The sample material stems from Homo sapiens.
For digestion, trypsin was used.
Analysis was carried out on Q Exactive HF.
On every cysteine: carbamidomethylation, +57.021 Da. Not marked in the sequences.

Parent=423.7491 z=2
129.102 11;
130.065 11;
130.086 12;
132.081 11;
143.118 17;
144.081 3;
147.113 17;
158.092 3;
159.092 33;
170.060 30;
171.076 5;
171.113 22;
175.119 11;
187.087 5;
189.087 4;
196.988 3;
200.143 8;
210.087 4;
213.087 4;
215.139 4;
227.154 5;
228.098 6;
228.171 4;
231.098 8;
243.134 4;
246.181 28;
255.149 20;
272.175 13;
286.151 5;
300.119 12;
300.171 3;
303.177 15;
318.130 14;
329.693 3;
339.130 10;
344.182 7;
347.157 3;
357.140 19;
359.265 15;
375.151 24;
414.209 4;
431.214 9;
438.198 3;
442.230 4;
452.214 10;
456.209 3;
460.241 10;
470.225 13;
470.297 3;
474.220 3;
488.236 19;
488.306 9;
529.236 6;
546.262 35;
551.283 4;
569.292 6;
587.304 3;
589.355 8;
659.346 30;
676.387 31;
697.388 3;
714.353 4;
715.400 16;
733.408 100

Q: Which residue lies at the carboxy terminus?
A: Lysine, symbol K.

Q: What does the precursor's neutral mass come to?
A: 845.484 Da, i.e. (m/z − 1.00728) × 2.

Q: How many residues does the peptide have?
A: Peptide length = 8 residues.

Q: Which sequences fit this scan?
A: LGSTQ(deam)IVK
Confidence in the match: 99%

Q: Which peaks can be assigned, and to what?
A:
129.102 y1-18
130.086 y1-17
143.118 a2
147.113 y1
171.076 int(ST-18)
171.113 b2
189.087 int(ST)
213.087 int(TQ(deam)-18)
215.139 int(Q(deam)I-28)
228.171 y2-18
231.098 int(TQ(deam))
243.134 int(Q(deam)I)
246.181 y2
300.119 int(STQ(deam)-18)
318.130 int(STQ(deam))
329.693 y6-18^2
344.182 int(TQ(deam)I)
359.265 y3
375.151 int(GSTQ(deam))
431.214 int(STQ(deam)I)
460.241 a5
470.225 b5-18
470.297 y4-18
488.236 b5
488.306 y4
589.355 y5
676.387 y6
715.400 y7-18
733.408 y7

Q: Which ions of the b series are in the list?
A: b2 and b5.

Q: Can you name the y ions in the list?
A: y1, y2, y3, y4, y5, y6 and y7.